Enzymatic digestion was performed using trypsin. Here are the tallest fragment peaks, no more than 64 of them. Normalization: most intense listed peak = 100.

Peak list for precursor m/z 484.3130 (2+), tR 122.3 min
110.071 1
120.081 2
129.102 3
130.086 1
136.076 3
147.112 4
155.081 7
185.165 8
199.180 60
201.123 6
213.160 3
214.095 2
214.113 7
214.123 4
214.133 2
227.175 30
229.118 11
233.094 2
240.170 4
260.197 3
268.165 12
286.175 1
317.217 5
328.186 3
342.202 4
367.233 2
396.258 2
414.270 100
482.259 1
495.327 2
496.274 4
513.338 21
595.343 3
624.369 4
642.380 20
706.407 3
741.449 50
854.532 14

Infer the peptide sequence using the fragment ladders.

Precursor neutral mass is 966.611 Da (m/z 484.3130, charge state 2+).

Reading from the C-terminal end, the y series starts at water plus a proton (19.018):
y1 147.112: +128.094 = K
y2 260.197: +113.085 = L/I
y3 317.217: +57.020 = G
y4 414.270: +97.053 = P
y5 513.338: +99.068 = V
y6 642.380: +129.042 = E
y7 741.449: +99.069 = V
y8 854.532: +113.083 = L/I
The whole peptide (MH+) lies 113.09 above the last y ion, matching L/I

The spectrum matches ILVEVPGIK, whose calculated mass is 966.611 Da. The steps do not tell L from I, so the letters chosen there are not shown by the ladders.

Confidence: 99%
Annotation:
y1-H2O	129.10
y1-NH3	130.09
y1	147.11
int. PG	155.08
int. LV-CO	185.17
a2	199.18
int. VE-CO	201.12
int. LV	213.16
b2	227.18
int. VE	229.12
y2	260.20
int. PGI	268.17
y3	317.22
int. VEV	328.19
int. LVE	342.20
int. VPGI	367.23
y4-H2O	396.26
y4	414.27
y5	513.34
y6-H2O	624.37
y6	642.38
y7	741.45
y8	854.53